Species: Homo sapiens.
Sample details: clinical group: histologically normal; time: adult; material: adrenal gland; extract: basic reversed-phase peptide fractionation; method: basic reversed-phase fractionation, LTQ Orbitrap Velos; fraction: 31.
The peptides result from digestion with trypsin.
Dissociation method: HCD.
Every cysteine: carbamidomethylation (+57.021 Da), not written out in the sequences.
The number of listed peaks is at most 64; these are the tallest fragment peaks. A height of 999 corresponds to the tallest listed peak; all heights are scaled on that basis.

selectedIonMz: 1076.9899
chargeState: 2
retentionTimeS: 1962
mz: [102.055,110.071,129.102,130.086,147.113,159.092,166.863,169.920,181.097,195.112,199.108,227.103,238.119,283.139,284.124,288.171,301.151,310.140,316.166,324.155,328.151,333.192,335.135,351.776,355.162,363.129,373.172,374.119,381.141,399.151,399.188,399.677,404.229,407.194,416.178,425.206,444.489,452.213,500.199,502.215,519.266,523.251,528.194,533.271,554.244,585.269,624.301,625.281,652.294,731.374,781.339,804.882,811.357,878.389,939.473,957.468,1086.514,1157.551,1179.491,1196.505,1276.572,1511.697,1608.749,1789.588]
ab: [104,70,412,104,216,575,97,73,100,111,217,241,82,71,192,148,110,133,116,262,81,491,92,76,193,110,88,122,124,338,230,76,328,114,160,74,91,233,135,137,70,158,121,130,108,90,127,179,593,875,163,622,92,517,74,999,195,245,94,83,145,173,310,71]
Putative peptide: [Carbamyl]-KEDEPPEQAEPEPTEAWK 0.99
Modifications: carbamylation on the N-terminus | Protein: Protein 4.1 (EPB41, P11171) | Protein's organism: Homo sapiens | Stretches of unproven order: K1-E2, P6-Q8, P11-E12, P13-T14
Peak assignments:
* 102.055 = E immonium
* 129.102 = y1-18
* 130.086 = y1-17
* 147.113 = y1
* 159.092 = W immonium
* 181.097 = internal PT-18
* 195.112 = internal PP
* 199.108 = internal PT
* 227.103 = internal EP
* 283.139 = b2-18
* 284.124 = b2-17
* 301.151 = b2
* 310.140 = internal EPT-18
* 316.166 = y2-17
* 324.155 = internal EPP
* 328.151 = internal EPT
* 333.192 = y2
* 355.162 = internal PEQ
* 374.119 = internal EDE
* 399.151 = b3-17
* 399.188 = internal PTEA
* 404.229 = y3
* 416.178 = b3
* 425.206 = internal PEPT
* 452.213 = internal PPEQ
* 523.251 = internal PPEQA
* 528.194 = b4-17
* 533.271 = y4
* 554.244 = internal PEPTE
* 585.269 = internal PTEAW
* 625.281 = internal PEPTEA
* 652.294 = internal PPEQAE
* 731.374 = y6
* 804.882 = y14^2
* 957.468 = y8
* 1086.514 = y9
* 1157.551 = y10
* 1179.491 = b10-17
* 1196.505 = b10
* 1511.697 = y13
* 1608.749 = y14